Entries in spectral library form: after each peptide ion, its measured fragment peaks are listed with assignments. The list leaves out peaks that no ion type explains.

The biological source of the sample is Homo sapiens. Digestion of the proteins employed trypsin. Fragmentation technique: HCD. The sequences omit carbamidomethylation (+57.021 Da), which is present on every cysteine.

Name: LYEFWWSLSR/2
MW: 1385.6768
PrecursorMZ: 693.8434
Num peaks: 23
120.081 54 imm(F)
136.076 95 imm(Y)
159.091 27 imm(W)
173.129 12 int(SL-CO)
175.119 23 y1
201.123 11 int(SL)
245.126 4 y2-NH3
249.159 100 a2
262.151 8 y2
265.118 8 int(YE-CO)
277.155 41 b2
293.112 16 int(YE)
334.153 4 int(FW)
375.233 13 y3
406.196 20 b3
462.266 37 y4
648.345 81 y5
817.404 4 y6-NH3
834.424 74 y6
981.493 68 y7
1092.530 10 y8-H2O
1093.530 12 y8-H2O iso1
1110.534 81 y8
Confidence in the match: high